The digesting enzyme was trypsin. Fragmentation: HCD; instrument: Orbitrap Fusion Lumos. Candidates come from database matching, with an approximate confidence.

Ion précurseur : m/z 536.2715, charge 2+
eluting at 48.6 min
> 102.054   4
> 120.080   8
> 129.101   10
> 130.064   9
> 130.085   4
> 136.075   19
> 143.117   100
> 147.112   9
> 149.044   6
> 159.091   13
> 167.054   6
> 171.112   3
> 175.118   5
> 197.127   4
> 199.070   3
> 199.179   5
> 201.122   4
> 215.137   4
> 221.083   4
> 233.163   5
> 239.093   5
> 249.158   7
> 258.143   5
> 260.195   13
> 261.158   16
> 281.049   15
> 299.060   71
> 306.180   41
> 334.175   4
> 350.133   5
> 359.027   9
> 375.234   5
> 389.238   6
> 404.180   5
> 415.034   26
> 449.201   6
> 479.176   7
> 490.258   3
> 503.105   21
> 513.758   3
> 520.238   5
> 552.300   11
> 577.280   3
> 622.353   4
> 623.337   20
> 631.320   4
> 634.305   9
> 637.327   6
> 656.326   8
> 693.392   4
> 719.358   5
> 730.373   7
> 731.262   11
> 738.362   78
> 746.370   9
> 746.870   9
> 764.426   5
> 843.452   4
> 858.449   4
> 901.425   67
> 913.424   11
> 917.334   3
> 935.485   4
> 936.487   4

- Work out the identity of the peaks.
  102.054 imm(E), 129.101 y1-H2O+, 130.085 y1-NH3+, 136.075 imm(Y), 143.117 a1+, 147.112 y1+, 171.112 b1+, 260.195 y2+, 306.180 a2+, 334.175 b2+, 350.133 int(YDA), 389.238 y3+, 449.201 b3+, 479.176 int(DAYE), 520.238 b4+, 552.300 y4+, 623.337 y5+, 738.362 y6+, 901.425 y7+

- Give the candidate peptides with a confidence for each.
  [Carbamidomethyl]-LYDAYELK - good, 85%; other - speculative, 15%

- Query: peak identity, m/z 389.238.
  m/z 389.238 is identified as y3+, representing the last 3 residues (ELK), charge 1+.